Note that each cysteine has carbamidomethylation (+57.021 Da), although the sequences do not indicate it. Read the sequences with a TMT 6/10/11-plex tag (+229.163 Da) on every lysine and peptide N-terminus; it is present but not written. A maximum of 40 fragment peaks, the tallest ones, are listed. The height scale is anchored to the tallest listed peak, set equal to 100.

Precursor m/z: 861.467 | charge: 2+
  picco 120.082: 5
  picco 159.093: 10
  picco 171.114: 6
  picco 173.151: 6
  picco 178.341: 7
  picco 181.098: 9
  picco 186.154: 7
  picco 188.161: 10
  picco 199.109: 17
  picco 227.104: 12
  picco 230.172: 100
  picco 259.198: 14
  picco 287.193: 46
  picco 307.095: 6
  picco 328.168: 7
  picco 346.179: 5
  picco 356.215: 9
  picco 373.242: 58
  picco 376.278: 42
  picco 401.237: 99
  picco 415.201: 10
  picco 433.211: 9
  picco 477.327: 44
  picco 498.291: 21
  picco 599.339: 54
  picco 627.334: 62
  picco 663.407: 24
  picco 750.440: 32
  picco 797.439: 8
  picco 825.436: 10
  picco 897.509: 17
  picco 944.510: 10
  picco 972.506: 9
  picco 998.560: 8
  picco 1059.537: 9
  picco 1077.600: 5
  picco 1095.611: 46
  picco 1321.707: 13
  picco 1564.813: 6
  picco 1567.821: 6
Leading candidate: GNPEPTFSWTK
How sure: 0.99
Lower-ranked matches: none in contention
Theoretical neutral mass: 1720.9190 Da | Explained intensity: 92% | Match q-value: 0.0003 | From protein: Neural cell adhesion molecule L1-like protein (CHL1, O00533) | Protein's organism: Homo sapiens | Measured neutral mass: 1720.919 Da
Labelled peaks: y1 at 376.278 | y2 at 477.327 | y3 at 663.407 | y4 at 750.440 | y5 at 897.509 | y6 at 998.560 | y7 at 1095.611 | y9 at 1321.707 | b1 at 287.193 | b2 at 401.237 | b3 at 498.291 | b4 at 627.334 | b6 at 825.436 | b7 at 972.506 | b8 at 1059.537 | y7-18 at 1077.600 | a1 at 259.198 | a2 at 373.242 | a4 at 599.339 | a6 at 797.439 | a7 at 944.510 | int. PT-28 at 171.114 | int. PT-18 at 181.098 | int. PT at 199.109 | int. PE at 227.104 | int. PTF-18 at 328.168 | int. PTF at 346.179 | int. PTFS at 433.211 | F immonium at 120.082 | W immonium at 159.093 | tag ion at 230.172

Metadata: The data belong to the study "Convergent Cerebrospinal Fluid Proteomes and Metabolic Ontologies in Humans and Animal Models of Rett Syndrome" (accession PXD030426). Species listed for the study: Homo sapiens and Rattus norvegicus. The study compares proteomes of wild type and Mecp2 knockout rat cortex, hippocampus and cerebrospinal fluid at postnatal day 25, cerebrospinal fluid of Rett syndrome patients before and after recombinant IGF-1 treatment, and LUHMES neurons carrying Mecp2 knockout or disease-associated point mutations. Tissue and cell samples were TMT-labelled; cerebrospinal fluid was measured label-free. Only two TMT pooled runs are deposited here. Digested with trypsin. Instrument = Orbitrap Fusion Lumos; fragmentation = HCD.